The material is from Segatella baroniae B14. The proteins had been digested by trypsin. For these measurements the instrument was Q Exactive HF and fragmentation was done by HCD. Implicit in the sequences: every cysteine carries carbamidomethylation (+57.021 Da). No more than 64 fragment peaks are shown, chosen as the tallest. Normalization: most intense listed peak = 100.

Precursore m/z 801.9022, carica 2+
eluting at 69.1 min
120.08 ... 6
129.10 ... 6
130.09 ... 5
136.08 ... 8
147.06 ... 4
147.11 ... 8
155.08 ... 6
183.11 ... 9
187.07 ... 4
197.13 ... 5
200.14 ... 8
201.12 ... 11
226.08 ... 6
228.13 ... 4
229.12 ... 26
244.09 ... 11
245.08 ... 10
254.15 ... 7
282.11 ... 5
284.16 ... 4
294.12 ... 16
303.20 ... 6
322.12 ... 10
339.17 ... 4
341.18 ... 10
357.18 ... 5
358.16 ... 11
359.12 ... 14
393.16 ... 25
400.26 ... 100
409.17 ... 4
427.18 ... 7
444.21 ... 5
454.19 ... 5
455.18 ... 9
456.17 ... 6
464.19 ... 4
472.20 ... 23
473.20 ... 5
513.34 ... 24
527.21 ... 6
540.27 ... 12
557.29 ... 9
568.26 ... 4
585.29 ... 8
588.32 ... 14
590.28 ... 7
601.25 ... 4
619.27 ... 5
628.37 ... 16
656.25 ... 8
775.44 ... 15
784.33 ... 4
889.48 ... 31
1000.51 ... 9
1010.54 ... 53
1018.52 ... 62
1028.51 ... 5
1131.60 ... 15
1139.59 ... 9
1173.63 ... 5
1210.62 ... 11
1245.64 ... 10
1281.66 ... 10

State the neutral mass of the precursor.
The expression (m/z − 1.00728) × 2 evaluates to 1601.790 Da.

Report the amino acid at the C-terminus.
K, lysine.

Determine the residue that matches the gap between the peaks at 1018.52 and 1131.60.
The step is 113.08; leucine or isoleucine (L/I) has residue mass 113.08 and matches it.

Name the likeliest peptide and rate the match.
1. LDENIENFDLPGVK (high, 99%)

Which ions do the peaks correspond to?
| m/z | ion |
|---|---|
| 120.08 | Imm-F |
| 129.10 | y1-H2O |
| 130.09 | y1-NH3 |
| 147.11 | y1 |
| 155.08 | int PG |
| 200.14 | int NI-CO |
| 201.12 | a2 |
| 226.08 | int EN-H2O |
| 228.13 | int NI |
| 229.12 | b2 |
| 244.09 | int EN |
| 245.08 | int DE |
| 254.15 | int PGV |
| 303.20 | y3 |
| 339.17 | int ENI-H2O |
| 357.18 | int ENI |
| 358.16 | b3 |
| 359.12 | int DEN |
| 400.26 | y4 |
| 444.21 | a4 |
| 455.18 | b4-NH3 |
| 472.20 | b4 |
| 513.34 | y5 |
| 557.29 | a5 |
| 568.26 | b5-NH3 |
| 585.29 | b5 |
| 628.37 | y6 |
| 775.44 | y7 |
| 889.48 | y8 |
| 1000.51 | y9-H2O |
| 1018.52 | y9 |
| 1131.60 | y10 |
| 1245.64 | y11 |

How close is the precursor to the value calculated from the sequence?
Against the calculated m/z of 801.9041, the error is -2.4 ppm.